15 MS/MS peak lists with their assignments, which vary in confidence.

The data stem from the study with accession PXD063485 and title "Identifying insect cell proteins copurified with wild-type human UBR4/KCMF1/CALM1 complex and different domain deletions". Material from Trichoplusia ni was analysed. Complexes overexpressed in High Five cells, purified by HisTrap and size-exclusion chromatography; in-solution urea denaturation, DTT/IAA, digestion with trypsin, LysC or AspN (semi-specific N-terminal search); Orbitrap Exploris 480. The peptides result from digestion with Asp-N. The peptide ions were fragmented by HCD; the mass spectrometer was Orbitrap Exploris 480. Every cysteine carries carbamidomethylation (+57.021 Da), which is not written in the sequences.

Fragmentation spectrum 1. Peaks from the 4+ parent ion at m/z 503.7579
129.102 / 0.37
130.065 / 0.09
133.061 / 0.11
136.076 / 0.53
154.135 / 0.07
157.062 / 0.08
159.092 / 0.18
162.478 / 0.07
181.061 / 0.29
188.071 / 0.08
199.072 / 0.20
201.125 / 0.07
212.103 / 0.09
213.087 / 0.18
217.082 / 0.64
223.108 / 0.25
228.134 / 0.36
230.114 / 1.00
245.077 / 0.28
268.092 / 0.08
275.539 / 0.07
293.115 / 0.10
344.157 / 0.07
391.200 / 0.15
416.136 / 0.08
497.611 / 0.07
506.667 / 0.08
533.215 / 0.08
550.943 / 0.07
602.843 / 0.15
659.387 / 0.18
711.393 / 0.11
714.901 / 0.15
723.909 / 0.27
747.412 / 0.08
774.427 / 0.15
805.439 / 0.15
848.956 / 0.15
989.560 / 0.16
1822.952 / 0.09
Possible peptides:
1. DEASYELSKSKTARVAWA | highly likely
Labelled peaks: 136.076 is immonium Y, 159.092 is immonium W, 201.125 is internal LS, 217.082 is a2, 245.077 is b2, 293.115 is internal YE, 602.843 is y11++, 659.387 is y12++, 714.901 is y13-H2O++, 723.909 is y13++, 774.427 is y7, 805.439 is y14++, 848.956 is y15++, 989.560 is y9

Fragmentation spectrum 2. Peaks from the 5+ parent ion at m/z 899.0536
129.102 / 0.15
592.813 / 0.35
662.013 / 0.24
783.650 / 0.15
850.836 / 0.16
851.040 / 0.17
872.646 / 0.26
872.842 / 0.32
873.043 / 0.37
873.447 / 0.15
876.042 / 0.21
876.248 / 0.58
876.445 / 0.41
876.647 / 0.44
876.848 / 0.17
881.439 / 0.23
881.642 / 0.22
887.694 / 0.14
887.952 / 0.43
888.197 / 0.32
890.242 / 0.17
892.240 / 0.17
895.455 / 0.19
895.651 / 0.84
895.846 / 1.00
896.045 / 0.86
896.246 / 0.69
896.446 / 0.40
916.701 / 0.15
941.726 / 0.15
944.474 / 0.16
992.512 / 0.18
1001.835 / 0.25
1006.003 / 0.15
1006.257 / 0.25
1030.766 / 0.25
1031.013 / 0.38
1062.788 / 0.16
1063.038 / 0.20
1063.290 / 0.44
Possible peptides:
1. DQKTEKVDSKSDKSEQKSDKSEPKSEKTEHRSERAETKA | about even
Labelled peaks: 592.813 is y10++, 662.013 is y17+++, 873.447 is y8-H2O, 876.042 is y38^5, 876.248 is y38^5 13C, 876.445 is y38^5 13C2, 876.647 is y38^5 13C3, 895.455 is p-H2O^5, 895.651 is p-NH3^5, 895.846 is p-NH3^5 13C, 896.045 is p-NH3^5 13C2, 896.246 is p-NH3^5 13C3, 944.474 is b8, 992.512 is y17++

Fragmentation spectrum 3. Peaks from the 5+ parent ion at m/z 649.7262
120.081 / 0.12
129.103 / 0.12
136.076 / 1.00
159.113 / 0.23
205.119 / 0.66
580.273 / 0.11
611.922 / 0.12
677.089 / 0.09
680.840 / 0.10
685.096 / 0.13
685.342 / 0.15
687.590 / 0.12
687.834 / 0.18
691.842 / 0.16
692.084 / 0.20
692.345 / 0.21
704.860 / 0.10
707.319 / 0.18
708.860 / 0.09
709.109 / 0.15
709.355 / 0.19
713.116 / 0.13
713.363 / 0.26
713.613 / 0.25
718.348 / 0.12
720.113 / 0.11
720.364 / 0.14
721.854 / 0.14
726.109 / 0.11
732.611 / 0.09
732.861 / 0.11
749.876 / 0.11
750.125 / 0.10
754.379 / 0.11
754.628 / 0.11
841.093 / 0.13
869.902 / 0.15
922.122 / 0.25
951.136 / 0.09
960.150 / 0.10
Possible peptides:
1. DGCNVKYRPEHGPLDAWRKIQNEIYSV | about even
Labelled peaks: 136.076 is immonium Y, 205.119 is y2, 580.273 is b15+++, 707.319 is b12++, 841.093 is b21+++, 869.902 is b15++, 922.122 is b23+++

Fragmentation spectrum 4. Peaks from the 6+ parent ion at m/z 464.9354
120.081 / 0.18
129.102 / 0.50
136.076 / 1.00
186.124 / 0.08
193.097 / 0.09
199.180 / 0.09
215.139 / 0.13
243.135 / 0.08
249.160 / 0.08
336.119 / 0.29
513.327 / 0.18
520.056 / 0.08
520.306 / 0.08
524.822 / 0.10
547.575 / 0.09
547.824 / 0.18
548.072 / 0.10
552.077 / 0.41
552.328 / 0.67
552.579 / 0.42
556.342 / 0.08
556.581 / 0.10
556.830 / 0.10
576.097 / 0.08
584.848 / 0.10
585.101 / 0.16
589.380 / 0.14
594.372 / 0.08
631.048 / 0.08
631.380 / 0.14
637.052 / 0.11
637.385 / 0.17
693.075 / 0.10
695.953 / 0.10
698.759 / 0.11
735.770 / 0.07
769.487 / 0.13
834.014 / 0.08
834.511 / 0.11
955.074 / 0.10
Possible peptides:
1. DGYILEGKELEFYLRKIKSKRAK | highly likely
Labelled peaks: 120.081 is immonium F, 129.102 is y1-H2O, 136.076 is immonium Y, 336.119 is b3, 513.327 is y12+++, 556.342 is y13+++, 589.380 is y5, 637.052 is y15+++, 637.385 is y15+++ 13C, 695.953 is y11++, 698.759 is y17+++, 769.487 is y12++, 834.014 is y13++, 834.511 is y13++ 13C, 955.074 is y15++

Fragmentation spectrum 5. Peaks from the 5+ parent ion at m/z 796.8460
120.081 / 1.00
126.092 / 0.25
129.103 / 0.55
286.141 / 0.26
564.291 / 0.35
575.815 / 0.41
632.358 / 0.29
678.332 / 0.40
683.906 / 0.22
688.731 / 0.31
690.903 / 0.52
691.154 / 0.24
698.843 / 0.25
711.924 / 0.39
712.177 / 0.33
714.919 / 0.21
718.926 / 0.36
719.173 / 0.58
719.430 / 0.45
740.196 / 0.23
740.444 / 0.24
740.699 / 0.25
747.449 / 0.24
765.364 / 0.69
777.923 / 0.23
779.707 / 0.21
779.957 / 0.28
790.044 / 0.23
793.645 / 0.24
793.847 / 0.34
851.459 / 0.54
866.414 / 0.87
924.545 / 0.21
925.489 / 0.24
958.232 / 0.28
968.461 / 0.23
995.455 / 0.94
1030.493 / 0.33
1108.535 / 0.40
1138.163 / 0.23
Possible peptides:
1. DSLKQKAEHLIIKGFPEKIVKLNELLETSNFQNR | highly likely
Labelled peaks: 120.081 is immonium F, 564.291 is y4, 575.815 is b10++, 632.358 is b11++, 678.332 is y5, 765.364 is y6, 866.414 is y7, 958.232 is b25+++, 995.455 is y8, 1108.535 is y9, 1138.163 is b20++

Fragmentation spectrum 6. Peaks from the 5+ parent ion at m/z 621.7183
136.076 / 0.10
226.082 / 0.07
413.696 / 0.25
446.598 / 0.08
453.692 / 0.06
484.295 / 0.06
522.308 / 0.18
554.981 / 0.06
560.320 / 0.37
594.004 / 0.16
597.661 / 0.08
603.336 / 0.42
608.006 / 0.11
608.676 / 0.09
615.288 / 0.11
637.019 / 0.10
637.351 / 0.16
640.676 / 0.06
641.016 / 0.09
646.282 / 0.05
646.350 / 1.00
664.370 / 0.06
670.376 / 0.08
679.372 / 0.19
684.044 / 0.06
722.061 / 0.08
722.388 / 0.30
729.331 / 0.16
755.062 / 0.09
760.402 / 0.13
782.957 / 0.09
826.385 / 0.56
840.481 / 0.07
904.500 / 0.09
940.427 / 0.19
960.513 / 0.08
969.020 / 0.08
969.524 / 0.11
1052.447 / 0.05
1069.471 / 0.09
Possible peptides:
1. DVRSNRVRALLGLNNEEVENPNYRNY | highly likely
Labelled peaks: 136.076 is immonium Y, 413.696 is y6++, 446.598 is b12+++, 484.295 is b13+++, 522.308 is b14+++, 560.320 is b15+++, 603.336 is b16+++, 615.288 is y4, 646.350 is b17+++, 679.372 is b18+++, 722.388 is b19+++, 729.331 is y5, 760.402 is b20+++, 782.957 is b14++, 826.385 is y6, 904.500 is b16++, 940.427 is y7, 960.513 is b17-NH3++, 969.020 is b17++, 969.524 is b17++ 13C, 1052.447 is y8-NH3, 1069.471 is y8

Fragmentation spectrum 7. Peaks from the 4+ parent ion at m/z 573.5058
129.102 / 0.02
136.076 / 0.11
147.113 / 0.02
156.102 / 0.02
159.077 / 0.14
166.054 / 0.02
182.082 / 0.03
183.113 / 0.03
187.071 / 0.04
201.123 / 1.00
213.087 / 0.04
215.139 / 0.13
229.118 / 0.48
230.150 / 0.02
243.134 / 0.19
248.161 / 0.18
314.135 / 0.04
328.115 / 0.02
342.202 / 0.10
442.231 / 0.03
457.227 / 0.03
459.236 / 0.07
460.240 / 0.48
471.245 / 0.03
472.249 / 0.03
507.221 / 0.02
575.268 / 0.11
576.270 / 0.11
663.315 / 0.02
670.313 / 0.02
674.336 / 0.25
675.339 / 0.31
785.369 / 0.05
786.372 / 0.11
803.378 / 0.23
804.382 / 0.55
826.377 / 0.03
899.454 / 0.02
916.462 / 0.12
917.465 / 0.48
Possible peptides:
1. DANDM(ox)FRKNEEVYGVHSTY | highly likely
Labelled peaks: 136.076 is immonium Y, 159.077 is a2, 182.082 is y1, 187.071 is b2, 507.221 is y4, 663.315 is y6, 826.377 is y7

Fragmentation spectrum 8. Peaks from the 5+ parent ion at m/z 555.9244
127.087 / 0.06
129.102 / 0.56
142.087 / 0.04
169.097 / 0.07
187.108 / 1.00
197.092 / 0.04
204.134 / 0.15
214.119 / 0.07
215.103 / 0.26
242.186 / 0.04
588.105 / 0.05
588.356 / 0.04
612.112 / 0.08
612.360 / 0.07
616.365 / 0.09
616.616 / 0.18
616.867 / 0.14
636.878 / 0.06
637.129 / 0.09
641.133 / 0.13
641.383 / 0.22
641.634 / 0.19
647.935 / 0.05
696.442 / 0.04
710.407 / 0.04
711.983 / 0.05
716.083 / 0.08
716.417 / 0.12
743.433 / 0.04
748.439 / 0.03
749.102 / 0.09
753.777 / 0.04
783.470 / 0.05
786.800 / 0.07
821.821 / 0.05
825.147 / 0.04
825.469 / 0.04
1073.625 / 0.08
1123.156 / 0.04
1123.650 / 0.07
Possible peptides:
1. DVVNTCHAAGISKKTVKLRPIAVIKG | about even
Labelled peaks: 187.108 is a2, 197.092 is b2-H2O, 204.134 is y2, 215.103 is b2, 647.935 is y12++, 696.442 is y20+++, 711.983 is y13++, 783.470 is y22+++

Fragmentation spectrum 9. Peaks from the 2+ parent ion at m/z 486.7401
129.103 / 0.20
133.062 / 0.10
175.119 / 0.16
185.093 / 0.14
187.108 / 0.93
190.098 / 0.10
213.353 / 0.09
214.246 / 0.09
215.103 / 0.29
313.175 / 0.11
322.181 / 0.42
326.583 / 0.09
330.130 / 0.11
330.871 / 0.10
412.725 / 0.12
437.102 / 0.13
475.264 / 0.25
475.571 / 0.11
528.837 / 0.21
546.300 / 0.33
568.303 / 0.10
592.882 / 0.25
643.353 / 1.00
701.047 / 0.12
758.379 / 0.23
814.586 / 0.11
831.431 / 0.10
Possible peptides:
1. DVDPATGRAA | highly likely
Labelled peaks: 187.108 is a2, 215.103 is b2, 313.175 is y7-H2O++, 322.181 is y7++, 330.130 is b3, 475.264 is y5, 546.300 is y6, 643.353 is y7, 758.379 is y8

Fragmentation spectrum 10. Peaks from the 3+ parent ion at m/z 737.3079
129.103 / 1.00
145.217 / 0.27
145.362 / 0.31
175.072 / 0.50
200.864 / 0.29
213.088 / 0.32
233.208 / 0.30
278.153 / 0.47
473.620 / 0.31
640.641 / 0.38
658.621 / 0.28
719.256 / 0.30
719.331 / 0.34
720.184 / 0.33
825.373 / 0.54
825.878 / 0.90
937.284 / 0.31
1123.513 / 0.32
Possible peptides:
1. DSNEDPDTNVDKTENEEKM | about even
Labelled peaks: 175.072 is a2, 278.153 is y2, 719.331 is y12++, 825.373 is y14++, 825.878 is y14++ 13C, 1123.513 is y9

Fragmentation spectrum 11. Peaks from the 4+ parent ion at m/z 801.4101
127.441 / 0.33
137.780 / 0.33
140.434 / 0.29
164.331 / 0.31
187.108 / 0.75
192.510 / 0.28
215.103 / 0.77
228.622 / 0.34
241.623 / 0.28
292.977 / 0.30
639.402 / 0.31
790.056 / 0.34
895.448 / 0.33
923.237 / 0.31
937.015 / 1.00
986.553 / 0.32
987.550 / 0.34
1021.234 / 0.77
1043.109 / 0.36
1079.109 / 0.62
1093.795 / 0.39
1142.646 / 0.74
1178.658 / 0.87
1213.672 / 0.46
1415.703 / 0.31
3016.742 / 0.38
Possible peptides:
1. DVMEACAAAGAALVGAGHRAAPDVQAALAALQR | about even
Labelled peaks: 187.108 is a2, 215.103 is b2, 937.015 is y19++, 986.553 is y20++, 1142.646 is y24++, 1213.672 is y26++

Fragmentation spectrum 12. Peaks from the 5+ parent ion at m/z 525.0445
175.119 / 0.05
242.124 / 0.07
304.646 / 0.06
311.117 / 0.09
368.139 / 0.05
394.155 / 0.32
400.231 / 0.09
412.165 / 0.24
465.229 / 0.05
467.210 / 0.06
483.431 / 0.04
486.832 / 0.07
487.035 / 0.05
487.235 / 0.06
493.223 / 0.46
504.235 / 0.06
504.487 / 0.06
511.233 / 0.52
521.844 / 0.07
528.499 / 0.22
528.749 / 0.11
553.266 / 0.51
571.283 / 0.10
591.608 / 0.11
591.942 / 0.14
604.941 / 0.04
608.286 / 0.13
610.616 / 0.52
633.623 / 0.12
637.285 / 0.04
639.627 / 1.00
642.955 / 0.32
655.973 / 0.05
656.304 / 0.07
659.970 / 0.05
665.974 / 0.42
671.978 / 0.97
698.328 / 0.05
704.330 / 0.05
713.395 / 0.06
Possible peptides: no reliable match

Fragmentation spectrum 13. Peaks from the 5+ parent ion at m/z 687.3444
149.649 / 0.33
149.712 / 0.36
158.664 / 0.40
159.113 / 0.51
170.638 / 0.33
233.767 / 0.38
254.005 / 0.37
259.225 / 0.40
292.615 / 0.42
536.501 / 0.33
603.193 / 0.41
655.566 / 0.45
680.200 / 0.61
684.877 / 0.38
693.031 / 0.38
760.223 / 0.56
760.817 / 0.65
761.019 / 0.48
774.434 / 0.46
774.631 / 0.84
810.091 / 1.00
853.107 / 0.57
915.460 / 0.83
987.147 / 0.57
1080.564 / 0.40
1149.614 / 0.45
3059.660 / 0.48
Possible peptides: unknown

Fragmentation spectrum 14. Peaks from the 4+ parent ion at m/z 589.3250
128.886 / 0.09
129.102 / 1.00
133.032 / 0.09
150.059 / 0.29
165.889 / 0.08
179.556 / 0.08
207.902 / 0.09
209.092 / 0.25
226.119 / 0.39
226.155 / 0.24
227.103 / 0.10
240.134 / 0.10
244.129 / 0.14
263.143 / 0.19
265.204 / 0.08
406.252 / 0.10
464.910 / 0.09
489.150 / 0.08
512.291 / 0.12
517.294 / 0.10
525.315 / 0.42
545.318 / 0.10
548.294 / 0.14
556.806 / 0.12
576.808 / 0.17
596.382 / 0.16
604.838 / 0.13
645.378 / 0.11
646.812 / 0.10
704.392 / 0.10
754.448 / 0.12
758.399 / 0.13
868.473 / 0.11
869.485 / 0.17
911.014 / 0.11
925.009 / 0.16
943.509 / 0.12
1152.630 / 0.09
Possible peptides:
1. DKPKIGTVTGPEGSRPKTEIIM | about even
Labelled peaks: 150.059 is y1, 226.119 is b2-H2O, 227.103 is b2-NH3, 244.129 is b2, 263.143 is y2, 596.382 is internal PKIGTV, 704.392 is y20+++, 758.399 is y14++, 943.509 is y18++

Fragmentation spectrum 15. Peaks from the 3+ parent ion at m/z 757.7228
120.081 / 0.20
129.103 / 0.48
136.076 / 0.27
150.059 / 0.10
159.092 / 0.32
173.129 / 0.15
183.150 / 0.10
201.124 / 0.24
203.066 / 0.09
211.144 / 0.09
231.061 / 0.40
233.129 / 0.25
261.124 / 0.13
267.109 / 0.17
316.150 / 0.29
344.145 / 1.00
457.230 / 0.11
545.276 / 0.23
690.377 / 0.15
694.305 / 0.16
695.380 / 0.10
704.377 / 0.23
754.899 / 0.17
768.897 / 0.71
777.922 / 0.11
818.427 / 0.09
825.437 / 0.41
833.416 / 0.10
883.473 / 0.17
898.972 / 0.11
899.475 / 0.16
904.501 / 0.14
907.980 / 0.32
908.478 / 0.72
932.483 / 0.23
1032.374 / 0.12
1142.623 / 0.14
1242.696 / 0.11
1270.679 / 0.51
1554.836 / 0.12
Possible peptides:
1. DDIIPYTSVERVPLQHELF | highly likely
Labelled peaks: 120.081 is immonium F, 136.076 is immonium Y, 183.150 is internal IP-CO, 203.066 is a2, 211.144 is internal IP, 231.061 is b2, 233.129 is internal PY-CO, 261.124 is internal PY, 267.109 is internal HE, 316.150 is a3, 344.145 is b3, 457.230 is b4, 545.276 is y4, 777.922 is y13++, 883.473 is y7, 898.972 is y15-H2O++, 899.475 is y15-NH3++, 907.980 is y15++, 932.483 is b16++, 1554.836 is y13